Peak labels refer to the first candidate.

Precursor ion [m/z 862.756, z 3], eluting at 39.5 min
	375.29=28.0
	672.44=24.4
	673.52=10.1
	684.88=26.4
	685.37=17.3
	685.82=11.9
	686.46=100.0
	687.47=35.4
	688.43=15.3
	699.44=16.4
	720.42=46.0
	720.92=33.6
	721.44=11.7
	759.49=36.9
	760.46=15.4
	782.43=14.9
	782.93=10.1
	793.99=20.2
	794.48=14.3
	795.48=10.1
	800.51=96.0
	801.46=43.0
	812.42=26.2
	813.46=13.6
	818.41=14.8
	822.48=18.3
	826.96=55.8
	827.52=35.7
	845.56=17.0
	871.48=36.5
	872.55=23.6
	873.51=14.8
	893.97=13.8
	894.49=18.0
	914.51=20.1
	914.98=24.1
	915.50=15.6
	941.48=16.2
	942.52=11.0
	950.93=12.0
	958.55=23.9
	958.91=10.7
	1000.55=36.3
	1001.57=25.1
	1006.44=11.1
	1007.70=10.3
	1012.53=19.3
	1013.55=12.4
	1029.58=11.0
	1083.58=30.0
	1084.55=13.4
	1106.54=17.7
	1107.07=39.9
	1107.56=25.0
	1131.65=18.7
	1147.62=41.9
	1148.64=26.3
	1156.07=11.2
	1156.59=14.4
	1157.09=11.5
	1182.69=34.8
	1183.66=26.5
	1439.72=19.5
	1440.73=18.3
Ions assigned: {"375.29": "y3", "686.46": "y6", "800.51": "y7", "871.48": "y8", "1000.55": "y9", "1147.62": "y10", "699.44": "b7", "812.42": "b8", "941.48": "b9", "1012.53": "b10", "1083.58": "b11", "1182.69": "b12", "684.88": "b14²⁺", "1439.72": "b15", "720.42": "b15²⁺", "793.99": "b16²⁺", "893.97": "b18²⁺", "950.93": "b19²⁺", "1106.54": "b22²⁺", "1156.07": "b23²⁺", "782.43": "y7-H2O", "687.47": "y6 M+1", "801.46": "y7 M+1", "813.46": "b8 M+1", "872.55": "y8 M+1", "942.52": "b9 M+1", "1001.57": "y9 M+1", "1013.55": "b10 M+1", "1084.55": "b11 M+1", "1148.64": "y10 M+1", "1183.66": "b12 M+1", "1440.73": "b15 M+1"}
Leading candidate: IVEDNGAIEAAVDAAFEANPDVVEK [almost certain]
Modified residues: none | Calculated mass: 2585.2497 Da | Matched intensity: 59% | Backbone bonds with an ion: 14 of 24 | Observed mass: 2585.246 Da

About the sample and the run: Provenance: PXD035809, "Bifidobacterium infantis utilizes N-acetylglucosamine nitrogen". The study covers Bifidobacterium longum subsp. infantis and Bifidobacterium longum subsp. infantis ATCC 15697 = JCM 1222 = DSM 20088. Mid-exponential cell pellets, PBS-washed, lysed in SDS and sonicated; S-Trap reduction, alkylation and trypsin digestion; ZipTip C18 cleanup; Easy-nLC 1000 nanoLC on Orbitrap Fusion, label-free, PEAKS search with 15N as a variable modification. Sample conditions: strain: ATCC 15697 (UMA 272); material: cells; medium: modified MRS with L-cysteine 0.03% only; time: mid-exponential phase. Proteins were proteolysed with trypsin. Measured on Orbitrap Fusion. Fragments were measured at unit resolution, so match them within 0.5 m/z.